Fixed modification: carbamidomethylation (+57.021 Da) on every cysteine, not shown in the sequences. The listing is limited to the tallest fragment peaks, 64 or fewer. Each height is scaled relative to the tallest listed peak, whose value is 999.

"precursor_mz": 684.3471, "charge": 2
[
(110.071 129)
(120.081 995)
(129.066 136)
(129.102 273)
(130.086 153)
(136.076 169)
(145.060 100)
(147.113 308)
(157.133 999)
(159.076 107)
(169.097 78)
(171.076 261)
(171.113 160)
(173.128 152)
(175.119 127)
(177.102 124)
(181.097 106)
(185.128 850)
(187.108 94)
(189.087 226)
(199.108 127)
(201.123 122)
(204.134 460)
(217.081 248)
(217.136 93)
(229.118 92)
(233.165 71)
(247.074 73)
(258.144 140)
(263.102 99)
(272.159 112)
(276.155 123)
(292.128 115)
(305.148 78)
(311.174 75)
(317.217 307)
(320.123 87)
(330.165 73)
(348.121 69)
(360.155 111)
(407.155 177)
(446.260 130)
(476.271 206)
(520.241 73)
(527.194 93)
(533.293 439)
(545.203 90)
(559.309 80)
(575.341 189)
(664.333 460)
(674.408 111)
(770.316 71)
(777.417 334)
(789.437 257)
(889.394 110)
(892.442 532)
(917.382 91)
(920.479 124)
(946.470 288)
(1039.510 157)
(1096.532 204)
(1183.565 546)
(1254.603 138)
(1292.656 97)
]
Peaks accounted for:
| m/z | ion |
|---|---|
| 147.113 | y1 |
| 204.134 | y2 |
| 317.217 | y3 |
| 446.260 | y4 |
| 533.293 | y5 |
| 664.333 | y6 |
| 777.417 | y7 |
| 892.442 | y8 |
| 1039.510 | y9 |
| 1096.532 | y10 |
| 1183.565 | y11 |
| 1254.603 | y12 |
| 185.128 | b2 |
| 272.159 | b3 |
| 129.102 | y1-H2O |
| 130.086 | y1-NH3 |
| 187.108 | y2-NH3 |
| 311.174 | b4-H2O |
| 157.133 | a2 |
| 145.060 | int SG |
| 159.076 | int AS |
| 171.113 | int IG |
| 189.087 | int SE-CO |
| 201.123 | int DL-CO |
| 217.081 | int SE |
| 229.118 | int DL |
| 263.102 | int FD |
| 292.128 | int SGF |
| 320.123 | int GFD |
| 330.165 | int SEI |
| 348.121 | int MSE |
| 407.155 | int SGFD |
| 120.081 | immonium F |
Putative peptide: LASGFDLMSEIGK (99%)
Elemental formula: C60H98N14O20S | Error: -0.4 ppm | Share of listed intensity explained: 70% | Backbone bonds with an ion: 12 of 12 | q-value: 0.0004 | Observed mass: 1366.680 Da | Order not shown by the fragments: none

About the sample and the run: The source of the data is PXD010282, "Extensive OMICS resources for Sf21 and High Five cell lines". The study covers Spodoptera frugiperda and Trichoplusia ni. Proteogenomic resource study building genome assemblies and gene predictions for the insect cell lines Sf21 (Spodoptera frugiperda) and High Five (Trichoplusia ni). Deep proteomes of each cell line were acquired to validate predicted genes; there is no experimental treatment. The sample: strain: Sf21; material: cells; extract: tryptic peptides, high pH reversed-phase prefractionated; method: MaxQuant Andromeda peak list, HCD FTMS. Protease: trypsin. Fragment peaks have been charge-reduced to 1+ wherever their charge could be determined.